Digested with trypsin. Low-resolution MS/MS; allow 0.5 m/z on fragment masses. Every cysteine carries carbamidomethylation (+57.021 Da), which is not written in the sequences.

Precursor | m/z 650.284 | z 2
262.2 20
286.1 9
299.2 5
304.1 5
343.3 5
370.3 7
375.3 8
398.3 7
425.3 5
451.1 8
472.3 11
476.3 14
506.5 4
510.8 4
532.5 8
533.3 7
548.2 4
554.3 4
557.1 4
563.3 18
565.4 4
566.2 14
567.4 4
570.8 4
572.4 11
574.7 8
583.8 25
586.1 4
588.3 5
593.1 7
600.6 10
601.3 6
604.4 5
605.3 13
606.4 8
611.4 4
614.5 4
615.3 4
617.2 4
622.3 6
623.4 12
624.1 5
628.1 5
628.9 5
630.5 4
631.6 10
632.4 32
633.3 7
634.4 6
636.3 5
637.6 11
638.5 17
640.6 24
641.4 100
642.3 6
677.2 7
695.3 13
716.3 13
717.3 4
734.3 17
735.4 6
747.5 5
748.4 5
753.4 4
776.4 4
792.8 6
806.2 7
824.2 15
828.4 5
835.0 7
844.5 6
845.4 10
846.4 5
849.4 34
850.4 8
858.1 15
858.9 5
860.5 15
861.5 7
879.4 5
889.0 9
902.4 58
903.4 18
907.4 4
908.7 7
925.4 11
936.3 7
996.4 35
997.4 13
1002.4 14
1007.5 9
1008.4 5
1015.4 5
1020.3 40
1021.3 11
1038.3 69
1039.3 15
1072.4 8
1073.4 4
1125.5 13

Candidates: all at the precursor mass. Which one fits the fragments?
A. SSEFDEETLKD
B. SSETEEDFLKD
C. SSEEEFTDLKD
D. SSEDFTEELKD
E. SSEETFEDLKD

A, which is SSEFDEETLKD. The matched b and y ions number 19 for A, 11 for B, 10 for C, 13 for D and 10 for E.

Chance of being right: 99%
Interpreted peaks:
| m/z | ion |
|---|---|
| 262.2 | y2 |
| 286.1 | b3-H2O |
| 304.1 | b3 |
| 375.3 | y3 |
| 451.1 | b4 |
| 476.3 | y4 |
| 548.2 | b5-H2O |
| 563.3 | y9^2 |
| 566.2 | b5 |
| 567.4 | b5 iso1 |
| 583.8 | b10^2 |
| 588.3 | y5-NH3 |
| 605.3 | y5 |
| 641.4 | precursor-H2O^2 |
| 677.2 | b6-H2O |
| 695.3 | b6 |
| 734.3 | y6 |
| 735.4 | y6 iso1 |
| 806.2 | b7-H2O |
| 824.2 | b7 |
| 849.4 | y7 |
| 850.4 | y7 iso1 |
| 907.4 | b8-H2O |
| 925.4 | b8 |
| 996.4 | y8 |
| 997.4 | y8 iso1 |
| 1020.3 | b9-H2O |
| 1021.3 | b9-H2O iso1 |
| 1038.3 | b9 |
| 1039.3 | b9 iso1 |
| 1125.5 | y9 |